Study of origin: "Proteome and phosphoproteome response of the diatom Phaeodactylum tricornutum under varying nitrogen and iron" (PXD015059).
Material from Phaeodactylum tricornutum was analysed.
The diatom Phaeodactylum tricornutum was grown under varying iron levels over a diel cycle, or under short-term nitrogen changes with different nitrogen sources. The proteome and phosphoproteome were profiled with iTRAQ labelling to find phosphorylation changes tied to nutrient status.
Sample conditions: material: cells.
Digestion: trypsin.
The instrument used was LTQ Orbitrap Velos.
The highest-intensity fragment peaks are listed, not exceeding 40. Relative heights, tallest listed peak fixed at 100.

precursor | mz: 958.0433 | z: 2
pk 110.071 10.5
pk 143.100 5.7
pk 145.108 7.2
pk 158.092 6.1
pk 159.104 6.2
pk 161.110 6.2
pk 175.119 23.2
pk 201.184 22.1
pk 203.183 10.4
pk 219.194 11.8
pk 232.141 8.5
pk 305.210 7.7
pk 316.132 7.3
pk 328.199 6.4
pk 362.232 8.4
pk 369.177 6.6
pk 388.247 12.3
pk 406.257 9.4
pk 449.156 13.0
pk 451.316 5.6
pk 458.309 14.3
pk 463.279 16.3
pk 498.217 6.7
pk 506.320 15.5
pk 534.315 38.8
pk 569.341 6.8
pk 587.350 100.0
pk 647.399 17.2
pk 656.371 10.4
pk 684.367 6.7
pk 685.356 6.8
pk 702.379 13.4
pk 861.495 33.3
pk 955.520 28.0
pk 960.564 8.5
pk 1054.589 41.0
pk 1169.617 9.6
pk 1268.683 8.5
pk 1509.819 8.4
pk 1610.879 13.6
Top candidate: [iTRAQ8plex]-TGAIVDVPVGN[Deamidated]ELLGR [secure]
Elemental formula: C77[13C]7H143N22[15N]O27; Calculated mass: 1914.0729 Da; Precursor error: -0.4 ppm; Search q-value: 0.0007; Observed mass: 1914.072 Da; Order not shown by the fragments: P8-G10
Assigned peaks:
pk 110.071 10.5 ?
pk 143.100 5.7 ?
pk 145.108 7.2 ?
pk 158.092 6.1 y1-17
pk 159.104 6.2 ?
pk 161.110 6.2 ?
pk 175.119 23.2 y1
pk 201.184 22.1 ?
pk 203.183 10.4 ?
pk 219.194 11.8 ?
pk 232.141 8.5 y2
pk 305.210 7.7 intact tag
pk 316.132 7.3 ?
pk 328.199 6.4 y3-17
pk 362.232 8.4 ?
pk 369.177 6.6 int(PVGN[Deamidated])
pk 388.247 12.3 ?
pk 406.257 9.4 b1
pk 449.156 13.0 ?
pk 451.316 5.6 ?
pk 458.309 14.3 y4
pk 463.279 16.3 b2
pk 498.217 6.7 int(PVGN[Deamidated]E)
pk 506.320 15.5 a3
pk 534.315 38.8 b3
pk 569.341 6.8 y5-18
pk 587.350 100.0 y5
pk 647.399 17.2 b4
pk 656.371 10.4 ?
pk 684.367 6.7 y6-18
pk 685.356 6.8 y6-17
pk 702.379 13.4 y6
pk 861.495 33.3 b6
pk 955.520 28.0 y9
pk 960.564 8.5 b7
pk 1054.589 41.0 y10
pk 1169.617 9.6 y11
pk 1268.683 8.5 y12
pk 1509.819 8.4 y15
pk 1610.879 13.6 ?